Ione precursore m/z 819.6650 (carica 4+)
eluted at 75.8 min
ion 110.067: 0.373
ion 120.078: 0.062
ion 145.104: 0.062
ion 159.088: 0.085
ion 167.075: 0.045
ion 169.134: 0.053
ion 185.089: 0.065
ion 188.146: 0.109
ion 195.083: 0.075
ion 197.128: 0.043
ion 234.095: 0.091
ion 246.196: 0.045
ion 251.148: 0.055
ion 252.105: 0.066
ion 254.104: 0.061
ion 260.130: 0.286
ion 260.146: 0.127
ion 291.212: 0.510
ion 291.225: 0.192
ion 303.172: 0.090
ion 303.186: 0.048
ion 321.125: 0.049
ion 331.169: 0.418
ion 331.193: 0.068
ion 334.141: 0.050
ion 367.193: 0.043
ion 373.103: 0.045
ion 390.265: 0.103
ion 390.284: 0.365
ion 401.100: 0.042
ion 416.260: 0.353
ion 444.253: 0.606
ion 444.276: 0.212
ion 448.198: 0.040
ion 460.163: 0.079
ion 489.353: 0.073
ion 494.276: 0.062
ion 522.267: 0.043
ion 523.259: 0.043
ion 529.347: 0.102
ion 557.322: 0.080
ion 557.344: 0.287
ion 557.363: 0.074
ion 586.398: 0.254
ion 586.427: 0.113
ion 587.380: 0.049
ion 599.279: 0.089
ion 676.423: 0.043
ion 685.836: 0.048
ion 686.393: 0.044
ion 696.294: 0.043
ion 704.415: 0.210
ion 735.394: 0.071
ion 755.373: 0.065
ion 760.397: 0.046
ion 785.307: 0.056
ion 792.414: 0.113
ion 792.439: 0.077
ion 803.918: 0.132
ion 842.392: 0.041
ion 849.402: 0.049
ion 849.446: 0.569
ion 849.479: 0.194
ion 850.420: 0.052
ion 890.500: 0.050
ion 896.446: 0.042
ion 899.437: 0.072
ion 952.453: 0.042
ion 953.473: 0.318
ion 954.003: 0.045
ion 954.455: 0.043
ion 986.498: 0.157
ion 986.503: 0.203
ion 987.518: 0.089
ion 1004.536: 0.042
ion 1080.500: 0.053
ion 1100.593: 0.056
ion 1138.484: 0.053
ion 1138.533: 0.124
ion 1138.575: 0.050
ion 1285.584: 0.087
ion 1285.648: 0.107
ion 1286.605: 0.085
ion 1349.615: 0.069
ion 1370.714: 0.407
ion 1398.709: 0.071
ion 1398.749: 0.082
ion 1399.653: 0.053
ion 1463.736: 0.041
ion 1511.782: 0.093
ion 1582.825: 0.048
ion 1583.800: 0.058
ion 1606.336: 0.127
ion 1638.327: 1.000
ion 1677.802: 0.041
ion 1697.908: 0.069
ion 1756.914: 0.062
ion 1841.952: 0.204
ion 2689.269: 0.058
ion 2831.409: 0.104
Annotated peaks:
y1+: 291.212
y2+: 390.284
y3+: 489.353
y4+: 586.398
y5+: 735.394
y6+: 792.414
y7+: 849.446
y8+: 986.503
y12+: 1370.714
y16+: 1756.914
y22++: 1286.605
b2+: 331.169
b3+: 444.253
b4+: 557.344
b5+: 704.415
b6+: 890.500
b7+: 1004.536
b13+: 1677.802
b15++: 953.473
b5-H2O+: 686.393
b7-NH3+: 987.518
b18-NH3++: 1080.500
a3+: 416.260
a4+: 529.347
p++: 1638.327
internal PV-CO: 169.134
internal PV: 197.128
internal LH: 251.148
internal FWN: 448.198
internal PSSLH: 522.267
imm. F: 120.078
Shortlist:
* [+144.1021]-DALLFWNM[+15.9949]RPDASLDPSSLHGGC[+45.9877]PVVK[+144.1021] (0.99)
Molecular formula: C139[13C]6H227N37[15N]2O41S3
Monoisotopic mass: 3274.6181 Da
Precursor mass error: +3.9 ppm
Bonds covered: 17 of 26
Source protein: Prolyl 4-hydroxylase 5 (P4H5, Q24JN5)
Position in protein: 248-274
Residues the ladder does not order: D1-A2, M8-D11, A12-S13, L14-D15, P16-L19

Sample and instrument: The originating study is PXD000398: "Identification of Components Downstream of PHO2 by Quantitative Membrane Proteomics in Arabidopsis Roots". The material is from Arabidopsis thaliana. Experimental condition: material: root; fraction: SCX fraction 48. Protein digestion was performed with trypsin. Instrument: TripleTOF 5600.